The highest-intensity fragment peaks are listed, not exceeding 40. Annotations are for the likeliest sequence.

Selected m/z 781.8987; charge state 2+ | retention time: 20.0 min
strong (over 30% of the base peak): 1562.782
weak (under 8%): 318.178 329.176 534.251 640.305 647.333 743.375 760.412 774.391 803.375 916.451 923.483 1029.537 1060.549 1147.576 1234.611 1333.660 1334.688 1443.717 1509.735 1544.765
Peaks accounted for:
- 318.178: y3
- 329.176: b3
- 534.251: y5
- 640.305: b6
- 647.333: y6
- 760.412: y7
- 803.375: b7
- 916.451: b8
- 923.483: y8
- 1029.537: b9
- 1060.549: y9
- 1147.576: y10
- 1234.611: y11
- 1333.660: y12
- 1443.717: y13-H2O
- 1562.782: p
Likeliest peptide: TQVSSHYIISENGK (prob. 99%)
Modified residues: none
Molecular formula: C67H107N19O24
Monoisotopic mass: 1561.7736 Da
Precursor error: +5.9 ppm
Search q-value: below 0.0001
Protein match: N-acetylmuramoyl-L-alanine amidase (SAMN05444388_102522, A0A1M5JGJ9)
Location: 124-137
Protein's organism: Flavobacterium johnsoniae
Neutral mass: 1561.783 Da
Order not shown by the fragments: T1-Q2, S10-E11, N12-K14

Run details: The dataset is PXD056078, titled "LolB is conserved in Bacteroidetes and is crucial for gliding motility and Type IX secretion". The material is from Flavobacterium johnsoniae. The protein sample was treated with trypsin for digestion. Instrument: timsTOF Pro.